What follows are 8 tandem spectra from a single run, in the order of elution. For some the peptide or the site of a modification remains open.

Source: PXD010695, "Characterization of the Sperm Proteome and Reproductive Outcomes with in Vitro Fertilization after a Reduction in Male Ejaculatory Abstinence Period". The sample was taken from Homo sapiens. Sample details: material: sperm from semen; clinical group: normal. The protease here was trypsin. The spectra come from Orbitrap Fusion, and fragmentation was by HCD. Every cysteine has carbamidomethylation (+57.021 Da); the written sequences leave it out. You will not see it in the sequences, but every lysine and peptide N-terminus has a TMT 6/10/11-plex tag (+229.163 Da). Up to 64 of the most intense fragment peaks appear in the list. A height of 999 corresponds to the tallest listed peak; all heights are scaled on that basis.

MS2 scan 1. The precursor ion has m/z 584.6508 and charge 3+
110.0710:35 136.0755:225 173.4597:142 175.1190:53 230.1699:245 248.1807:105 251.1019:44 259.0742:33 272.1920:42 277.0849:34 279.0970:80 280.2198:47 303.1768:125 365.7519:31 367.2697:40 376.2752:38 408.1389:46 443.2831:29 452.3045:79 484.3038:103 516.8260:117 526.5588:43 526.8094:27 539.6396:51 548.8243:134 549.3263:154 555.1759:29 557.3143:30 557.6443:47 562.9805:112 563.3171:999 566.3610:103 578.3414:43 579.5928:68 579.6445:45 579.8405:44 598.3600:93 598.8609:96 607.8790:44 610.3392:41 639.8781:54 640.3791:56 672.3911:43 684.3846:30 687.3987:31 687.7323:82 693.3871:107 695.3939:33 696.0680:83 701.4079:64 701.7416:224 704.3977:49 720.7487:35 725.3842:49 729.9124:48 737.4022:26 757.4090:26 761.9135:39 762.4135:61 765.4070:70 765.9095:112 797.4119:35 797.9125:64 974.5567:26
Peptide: KM[+15.9949]NELETEQR (good, 90%)
Annotation: {"y1": 175.1190, "tag ion": 230.1699, "y2": 303.1768, "parent-CH4SO+++": 563.3171, "b6++": 610.3392, "b8++": 725.3842}

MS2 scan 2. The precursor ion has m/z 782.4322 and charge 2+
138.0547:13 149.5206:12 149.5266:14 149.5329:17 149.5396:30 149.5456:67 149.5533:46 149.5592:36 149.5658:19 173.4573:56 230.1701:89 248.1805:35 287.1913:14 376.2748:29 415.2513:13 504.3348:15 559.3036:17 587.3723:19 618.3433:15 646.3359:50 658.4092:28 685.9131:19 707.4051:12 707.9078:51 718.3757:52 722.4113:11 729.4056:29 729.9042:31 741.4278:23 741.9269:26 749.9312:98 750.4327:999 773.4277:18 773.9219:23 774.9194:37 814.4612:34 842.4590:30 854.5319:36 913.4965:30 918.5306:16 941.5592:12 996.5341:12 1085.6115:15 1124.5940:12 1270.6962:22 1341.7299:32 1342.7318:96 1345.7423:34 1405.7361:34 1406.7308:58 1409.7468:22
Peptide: GQGSSPVAM[+15.9949]QK (good, 90%)
Annotation: {"tag ion": 230.1701, "b1": 287.1913, "y1": 376.2748, "b2": 415.2513, "y2": 504.3348, "b4": 559.3036, "y3-CH4SO": 587.3723, "a5": 618.3433, "b5": 646.3359, "y4-CH4SO": 658.4092, "y4": 722.4113, "parent-CH4SO++": 750.4327, "parent-H2O++": 773.4277, "parent-NH3++": 773.9219, "a7": 814.4612, "b7": 842.4590, "y6-CH4SO": 854.5319, "b8": 913.4965, "y6": 918.5306, "y7-CH4SO": 941.5592, "b9-CH4SO": 996.5341, "y9-CH4SO": 1085.6115, "b10-CH4SO": 1124.5940}

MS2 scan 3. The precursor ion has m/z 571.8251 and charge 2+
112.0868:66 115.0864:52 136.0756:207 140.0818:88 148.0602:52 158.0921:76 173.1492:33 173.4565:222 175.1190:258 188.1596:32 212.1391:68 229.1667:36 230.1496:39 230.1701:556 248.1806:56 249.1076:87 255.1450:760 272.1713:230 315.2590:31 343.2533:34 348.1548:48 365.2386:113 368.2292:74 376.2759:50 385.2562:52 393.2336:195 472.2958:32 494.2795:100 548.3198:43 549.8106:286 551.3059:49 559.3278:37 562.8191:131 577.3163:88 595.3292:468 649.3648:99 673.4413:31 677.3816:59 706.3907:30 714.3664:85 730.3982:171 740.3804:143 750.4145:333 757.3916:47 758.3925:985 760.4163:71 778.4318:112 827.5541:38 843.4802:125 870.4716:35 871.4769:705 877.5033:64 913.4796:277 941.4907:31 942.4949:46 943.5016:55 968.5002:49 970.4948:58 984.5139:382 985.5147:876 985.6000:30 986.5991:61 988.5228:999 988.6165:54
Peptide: YTTYLPR (firm, 99%)
Annotation: {"immonium R-NH3": 112.0868, "immonium Y": 136.0756, "y1-NH3": 158.0921, "y1": 175.1190, "tag ion": 230.1701, "y2-NH3": 255.1450, "y2": 272.1713, "a1": 365.2386, "y3-NH3": 368.2292, "y3": 385.2562, "b1": 393.2336, "b2": 494.2795, "y4": 548.3198, "parent-H2O++": 562.8191, "b3-H2O": 577.3163, "b3": 595.3292, "y5": 649.3648, "a4": 730.3982, "b4-H2O": 740.3804, "y6": 750.4145, "b4": 758.3925, "a5": 843.4802, "b5": 871.4769}

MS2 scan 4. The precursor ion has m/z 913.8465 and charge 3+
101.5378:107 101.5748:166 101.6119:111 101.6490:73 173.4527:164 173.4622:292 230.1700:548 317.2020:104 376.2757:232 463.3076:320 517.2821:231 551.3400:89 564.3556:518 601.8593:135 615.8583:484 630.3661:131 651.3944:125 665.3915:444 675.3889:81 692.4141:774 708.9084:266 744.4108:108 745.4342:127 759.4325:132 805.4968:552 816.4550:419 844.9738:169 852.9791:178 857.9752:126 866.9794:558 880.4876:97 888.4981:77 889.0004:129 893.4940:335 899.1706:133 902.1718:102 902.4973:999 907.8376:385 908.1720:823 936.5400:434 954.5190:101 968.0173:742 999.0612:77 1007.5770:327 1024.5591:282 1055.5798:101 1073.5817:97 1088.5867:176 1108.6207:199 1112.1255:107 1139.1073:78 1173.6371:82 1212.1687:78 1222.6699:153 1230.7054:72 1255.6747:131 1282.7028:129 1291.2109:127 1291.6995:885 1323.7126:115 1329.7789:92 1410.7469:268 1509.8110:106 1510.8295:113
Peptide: SAELNKEVSTNTAMIQTSK (firm, 99%)
Annotation: {"tag ion": 230.1700, "b1": 317.2020, "y1": 376.2757, "y2": 463.3076, "b3": 517.2821, "b6++": 551.3400, "y3": 564.3556, "b7++": 615.8583, "b4": 630.3661, "b8++": 665.3915, "y4-NH3": 675.3889, "y4": 692.4141, "b9++": 708.9084, "b5": 744.4108, "b10++": 759.4325, "y5": 805.4968, "b11++": 816.4550, "b12-H2O++": 857.9752, "b12++": 866.9794, "b13-H2O++": 893.4940, "b13++": 902.4973, "parent-H2O+++": 907.8376, "parent-NH3+++": 908.1720, "y6": 936.5400, "b14++": 968.0173, "y7": 1007.5770, "b15++": 1024.5591, "y15++": 1055.5798, "b16++": 1088.5867, "y8": 1108.6207, "y16++": 1112.1255, "b17++": 1139.1073, "y18++": 1212.1687, "y9": 1222.6699, "b7": 1230.7054, "y10": 1323.7126, "b8": 1329.7789, "y11": 1410.7469, "y12": 1509.8110}

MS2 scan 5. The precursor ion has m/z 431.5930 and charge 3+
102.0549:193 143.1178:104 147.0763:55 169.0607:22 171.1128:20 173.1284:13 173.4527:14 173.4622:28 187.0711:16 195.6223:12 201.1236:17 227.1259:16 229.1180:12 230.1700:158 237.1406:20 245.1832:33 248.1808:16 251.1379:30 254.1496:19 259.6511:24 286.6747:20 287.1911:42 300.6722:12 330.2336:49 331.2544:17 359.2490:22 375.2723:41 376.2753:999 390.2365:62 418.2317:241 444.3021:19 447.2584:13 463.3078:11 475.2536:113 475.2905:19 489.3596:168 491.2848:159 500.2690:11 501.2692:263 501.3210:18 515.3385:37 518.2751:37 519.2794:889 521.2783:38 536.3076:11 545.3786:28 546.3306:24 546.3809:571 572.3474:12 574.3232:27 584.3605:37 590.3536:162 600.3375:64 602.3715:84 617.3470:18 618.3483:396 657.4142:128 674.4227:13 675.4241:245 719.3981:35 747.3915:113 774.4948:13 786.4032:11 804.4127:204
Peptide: GMTVEGLK (firm, 99%)
Annotation: {"immonium E": 102.0549, "int(GL-CO)": 143.1178, "int(EG-H2O)": 169.0607, "int(GL)": 171.1128, "int(TV-CO)": 173.1284, "int(EG)": 187.0711, "int(TV)": 201.1236, "int(VE)": 229.1180, "tag ion": 230.1700, "y2++": 245.1832, "b1": 287.1911, "y1-NH3": 359.2490, "y1": 376.2753, "a2": 390.2365, "b2": 418.2317, "y2": 489.3596, "a3": 491.2848, "b3-H2O": 501.2692, "b3": 519.2794, "y3": 546.3809, "a4": 590.3536, "b4-H2O": 600.3375, "b4": 618.3483, "y4-H2O": 657.4142, "y4": 675.4241, "a5": 719.3981, "b5": 747.3915, "y5": 774.4948, "b6-H2O": 786.4032, "b6": 804.4127}

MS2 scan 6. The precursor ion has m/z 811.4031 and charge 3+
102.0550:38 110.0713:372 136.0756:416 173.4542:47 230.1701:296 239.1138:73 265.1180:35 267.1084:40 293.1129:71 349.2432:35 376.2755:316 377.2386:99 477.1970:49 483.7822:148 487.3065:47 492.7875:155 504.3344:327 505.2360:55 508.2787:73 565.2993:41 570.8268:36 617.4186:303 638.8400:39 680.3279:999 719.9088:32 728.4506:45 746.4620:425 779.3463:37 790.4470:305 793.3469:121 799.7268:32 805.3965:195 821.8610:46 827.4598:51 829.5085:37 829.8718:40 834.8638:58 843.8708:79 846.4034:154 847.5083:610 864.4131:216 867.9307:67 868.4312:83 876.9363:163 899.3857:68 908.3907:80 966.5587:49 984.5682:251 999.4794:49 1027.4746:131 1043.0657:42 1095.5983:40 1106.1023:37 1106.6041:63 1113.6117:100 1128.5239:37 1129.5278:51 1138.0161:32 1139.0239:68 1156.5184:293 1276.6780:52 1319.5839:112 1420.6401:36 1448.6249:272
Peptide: FMGDPSYEYEHTELQK (firm, 99%)
Annotation: {"immonium E": 102.0550, "immonium H": 110.0713, "immonium Y": 136.0756, "tag ion": 230.1701, "int(HT)": 239.1138, "int(YE-CO)": 265.1180, "int(EH)": 267.1084, "int(YE)": 293.1129, "a1": 349.2432, "y1": 376.2755, "b1": 377.2386, "int(PSYE)": 477.1970, "y6-H2O++": 483.7822, "y2-NH3": 487.3065, "y6++": 492.7875, "y2": 504.3344, "b2": 508.2787, "b3": 565.2993, "y3": 617.4186, "y8++": 638.8400, "b4": 680.3279, "y4-H2O": 728.4506, "y4": 746.4620, "b11++": 793.3469, "parent-H2O+++": 805.3965, "b12-H2O++": 834.8638, "b12++": 843.8708, "b6-H2O": 846.4034, "y5": 847.5083, "b6": 864.4131, "y12-H2O++": 867.9307, "y12-NH3++": 868.4312, "y12++": 876.9363, "b13-H2O++": 899.3857, "b13++": 908.3907, "y6-H2O": 966.5587, "y6": 984.5682, "a7": 999.4794, "b7": 1027.4746, "y7-H2O": 1095.5983, "y7": 1113.6117, "a8": 1128.5239, "a8 isotope": 1129.5278, "b8": 1156.5184, "y8": 1276.6780, "b9": 1319.5839, "b10": 1448.6249}

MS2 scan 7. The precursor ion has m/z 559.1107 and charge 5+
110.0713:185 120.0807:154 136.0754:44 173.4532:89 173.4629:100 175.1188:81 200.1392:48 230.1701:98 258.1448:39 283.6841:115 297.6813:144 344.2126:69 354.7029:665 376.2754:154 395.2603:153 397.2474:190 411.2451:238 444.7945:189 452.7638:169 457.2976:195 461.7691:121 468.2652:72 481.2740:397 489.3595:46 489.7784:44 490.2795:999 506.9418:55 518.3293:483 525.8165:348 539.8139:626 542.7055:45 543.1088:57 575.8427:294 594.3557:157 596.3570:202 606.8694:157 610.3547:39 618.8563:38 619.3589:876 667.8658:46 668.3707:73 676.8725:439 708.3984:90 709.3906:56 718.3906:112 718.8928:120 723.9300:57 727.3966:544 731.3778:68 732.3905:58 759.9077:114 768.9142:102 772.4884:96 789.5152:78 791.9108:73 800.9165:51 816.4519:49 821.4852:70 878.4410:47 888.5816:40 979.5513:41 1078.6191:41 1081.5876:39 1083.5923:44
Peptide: NLHNITGVLM[+15.9949]TDSDFVSAVKR (firm, 99%)
Annotation: {"immonium H": 110.0713, "immonium F": 120.0807, "y1": 175.1188, "tag ion": 230.1701, "int(TGV)": 258.1448, "b3++": 297.6813, "b1": 344.2126, "b4++": 354.7029, "y5++": 395.2603, "b5++": 411.2451, "y6++": 444.7945, "b6-H2O++": 452.7638, "b2": 457.2976, "b6++": 461.7691, "b7-H2O++": 481.2740, "b7++": 490.2795, "y7++": 518.3293, "b8++": 539.8139, "y8++": 575.8427, "b3": 594.3557, "b9++": 596.3570, "y9-H2O++": 610.3547, "y9++": 619.3589, "y10-H2O++": 667.8658, "y10-H2O++ isotope": 668.3707, "y10++": 676.8725, "b4": 708.3984, "y11-H2O++": 718.3906, "y11-H2O++ isotope": 718.8928, "y11++": 727.3966, "y12-CH4SO++": 768.9142, "y5-NH3": 772.4884, "y5": 789.5152, "y12-H2O++": 791.9108, "y12++": 800.9165, "b5": 821.4852, "y6": 888.5816, "b7": 979.5513, "b8": 1078.6191}

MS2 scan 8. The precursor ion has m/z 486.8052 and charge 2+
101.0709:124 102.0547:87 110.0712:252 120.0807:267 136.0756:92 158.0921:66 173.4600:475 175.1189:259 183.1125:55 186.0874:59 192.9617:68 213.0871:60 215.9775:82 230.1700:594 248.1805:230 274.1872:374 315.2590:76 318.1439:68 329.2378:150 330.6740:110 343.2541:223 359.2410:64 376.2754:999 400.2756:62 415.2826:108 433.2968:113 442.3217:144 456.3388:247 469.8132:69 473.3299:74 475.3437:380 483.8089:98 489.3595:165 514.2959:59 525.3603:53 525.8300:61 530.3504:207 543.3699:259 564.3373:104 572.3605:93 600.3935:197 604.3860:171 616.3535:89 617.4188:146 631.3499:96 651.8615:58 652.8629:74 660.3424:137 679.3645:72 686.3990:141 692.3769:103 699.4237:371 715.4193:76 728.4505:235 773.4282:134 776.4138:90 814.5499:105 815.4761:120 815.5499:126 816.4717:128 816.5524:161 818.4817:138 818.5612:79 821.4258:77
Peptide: IELGGVR (tentative, 55%) / VLGTPTR (speculative, 10%) / none of these (speculative, 35%)
Annotation (best match): {"immonium E": 102.0547, "y1-NH3": 158.0921, "y1": 175.1189, "tag ion": 230.1700, "y2": 274.1872, "a1": 315.2590, "b1": 343.2541, "b5": 699.4237}